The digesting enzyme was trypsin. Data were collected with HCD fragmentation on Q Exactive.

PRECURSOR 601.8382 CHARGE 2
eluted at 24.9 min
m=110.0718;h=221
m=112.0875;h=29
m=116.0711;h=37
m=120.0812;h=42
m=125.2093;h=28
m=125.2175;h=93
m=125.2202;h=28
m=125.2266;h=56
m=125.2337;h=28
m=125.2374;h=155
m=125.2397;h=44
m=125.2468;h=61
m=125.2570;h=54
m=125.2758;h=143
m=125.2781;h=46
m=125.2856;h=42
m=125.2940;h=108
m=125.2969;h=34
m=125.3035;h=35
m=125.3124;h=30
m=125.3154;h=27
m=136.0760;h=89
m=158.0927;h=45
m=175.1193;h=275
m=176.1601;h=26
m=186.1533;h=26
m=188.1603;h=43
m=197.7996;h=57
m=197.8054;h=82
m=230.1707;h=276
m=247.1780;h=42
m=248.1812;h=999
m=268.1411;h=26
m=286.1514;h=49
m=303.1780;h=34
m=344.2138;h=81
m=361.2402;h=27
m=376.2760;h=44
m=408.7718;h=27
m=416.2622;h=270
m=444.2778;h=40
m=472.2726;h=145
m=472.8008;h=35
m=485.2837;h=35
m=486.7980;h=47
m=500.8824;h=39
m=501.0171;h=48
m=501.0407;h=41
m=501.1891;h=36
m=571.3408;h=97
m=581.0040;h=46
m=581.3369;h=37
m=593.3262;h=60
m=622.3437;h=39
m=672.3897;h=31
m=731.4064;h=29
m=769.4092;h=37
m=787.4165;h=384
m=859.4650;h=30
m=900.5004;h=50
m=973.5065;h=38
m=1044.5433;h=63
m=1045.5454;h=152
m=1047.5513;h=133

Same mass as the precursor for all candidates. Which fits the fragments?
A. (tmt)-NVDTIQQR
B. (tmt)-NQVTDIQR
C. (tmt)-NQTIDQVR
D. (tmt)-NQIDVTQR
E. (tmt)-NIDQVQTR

B.

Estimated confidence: 99%
Fragment matches: 787.4165 (b(5)); 230.1707 (intact tag); 175.1193 (y(1)); 416.2622 (y(3)); 472.2726 (b(2)); 571.3408 (b(3)); 344.2138 (b(1)); 593.3262 (prec-NH3²⁺); 900.5004 (b(6)); 286.1514 (y(2)-NH3); 158.0927 (y(1)-NH3); 444.2778 (a(2)); 769.4092 (b(5)-H2O); 303.1780 (y(2)); 672.3897 (b(4)); 859.4650 (y(7)); 731.4064 (y(6)); 112.0875 (imm R-NH3)